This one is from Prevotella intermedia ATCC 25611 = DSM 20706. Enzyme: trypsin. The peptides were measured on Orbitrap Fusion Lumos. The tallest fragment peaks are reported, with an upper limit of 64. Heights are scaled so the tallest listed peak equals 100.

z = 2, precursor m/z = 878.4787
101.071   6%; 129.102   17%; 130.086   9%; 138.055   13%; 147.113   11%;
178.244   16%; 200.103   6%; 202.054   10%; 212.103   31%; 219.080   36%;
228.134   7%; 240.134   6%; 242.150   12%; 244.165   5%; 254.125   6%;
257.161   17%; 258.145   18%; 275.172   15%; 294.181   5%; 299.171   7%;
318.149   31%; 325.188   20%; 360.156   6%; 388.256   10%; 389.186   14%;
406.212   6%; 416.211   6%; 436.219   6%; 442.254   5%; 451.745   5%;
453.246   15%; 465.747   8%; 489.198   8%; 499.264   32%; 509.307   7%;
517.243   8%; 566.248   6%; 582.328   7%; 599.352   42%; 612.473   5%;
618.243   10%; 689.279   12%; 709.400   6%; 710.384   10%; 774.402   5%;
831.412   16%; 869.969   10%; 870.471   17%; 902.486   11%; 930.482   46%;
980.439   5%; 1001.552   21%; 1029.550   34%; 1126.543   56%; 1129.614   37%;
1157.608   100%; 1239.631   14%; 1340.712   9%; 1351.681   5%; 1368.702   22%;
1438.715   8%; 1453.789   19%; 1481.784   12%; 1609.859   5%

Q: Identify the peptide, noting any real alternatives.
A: NRIDQFGVVQPNIQK, 0.99

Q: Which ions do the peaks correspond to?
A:
1157.608  b10
930.482  b8
599.352  y5
1129.614  a10
1029.550  b9
499.264  b4
212.103  int PN
1368.702  b12
1001.552  a9
325.188  int VQP
1453.789  a13
258.145  y2-NH3
870.471  parent-NH3²⁺ M+1
129.102  y1-H2O
257.161  y2-H2O
831.412  b7
275.172  y2
453.246  int QPNI
1481.784  b13
242.150  int IQ
902.486  a8
147.113  y1
869.969  parent-NH3²⁺
388.256  y3
710.384  y6-NH3
130.086  y1-NH3
1340.712  a12
465.747  b8²⁺
228.134  int VQ
582.328  y5-NH3
416.211  b7²⁺
101.071  Q immonium
254.125  b2-NH3
1351.681  b12-NH3
1609.859  b14
Another precursor seems to contribute: AM[+15.9949]VAQIPFDEEAYKK, 2+, precursor 878.43. Ions: b2 219.080, b3 318.149, b4 389.186, y4 509.307, b5 517.243, y9 1126.543, y10 1239.631, y12 1438.715